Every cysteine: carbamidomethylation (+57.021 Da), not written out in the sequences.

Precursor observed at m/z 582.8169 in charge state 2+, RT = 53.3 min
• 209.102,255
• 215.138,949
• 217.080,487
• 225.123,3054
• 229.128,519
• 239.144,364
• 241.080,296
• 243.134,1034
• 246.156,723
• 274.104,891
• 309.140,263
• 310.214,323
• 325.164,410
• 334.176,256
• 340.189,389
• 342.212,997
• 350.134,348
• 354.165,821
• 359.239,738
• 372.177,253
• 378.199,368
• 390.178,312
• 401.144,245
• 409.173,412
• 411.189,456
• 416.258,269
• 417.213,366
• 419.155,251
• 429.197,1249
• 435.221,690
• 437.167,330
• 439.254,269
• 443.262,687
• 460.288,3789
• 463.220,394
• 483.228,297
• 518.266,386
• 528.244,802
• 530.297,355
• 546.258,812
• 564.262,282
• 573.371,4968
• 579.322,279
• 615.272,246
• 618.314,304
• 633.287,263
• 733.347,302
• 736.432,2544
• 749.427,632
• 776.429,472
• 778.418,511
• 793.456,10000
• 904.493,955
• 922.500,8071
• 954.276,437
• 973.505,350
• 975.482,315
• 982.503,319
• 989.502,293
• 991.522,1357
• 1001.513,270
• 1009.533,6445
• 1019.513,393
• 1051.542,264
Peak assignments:
246.156 → y2 +AR
359.239 → y3 +L
460.288 → y4 +T
573.371 → y5 +L
736.432 → y6 +Y
793.456 → y7 +G
922.500 → y8 +E
1009.533 → y9 +S
243.134 → b2 +(ac)-LS
372.177 → b3 +E
429.197 → b4 +G
229.128 → y2-17
342.212 → y3-17
443.262 → y4-17
776.429 → y7-17
904.493 → y8-18
991.522 → y9-18
225.123 → b2-18
354.165 → b3-18
411.189 → b4-18
215.138 → a2
217.080 → SE internal
274.104 → SEG internal
334.176 → GYL internal
350.134 → EGY internal
378.199 → YLT internal
435.221 → GYLT internal
437.167 → SEGY internal
463.220 → EGYL internal
Possible sequences:
#1 (ac)-LSEGYLTLAR (85%)
#2 something else (15%)
Molecular formula: C52H85N13O17; Mass error: +0.5 ppm; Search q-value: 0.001; Measured neutral mass: 1163.619 Da

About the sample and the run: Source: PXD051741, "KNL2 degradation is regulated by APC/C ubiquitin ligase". Taxon: Arabidopsis thaliana. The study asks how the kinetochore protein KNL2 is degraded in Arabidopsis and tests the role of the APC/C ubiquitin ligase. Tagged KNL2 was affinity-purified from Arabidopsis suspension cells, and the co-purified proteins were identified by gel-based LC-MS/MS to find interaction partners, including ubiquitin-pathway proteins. Recorded for this sample: extract: IgG bead affinity purification, in-gel tryptic digest. Proteolysis: trypsin. The spectra were recorded on maXis.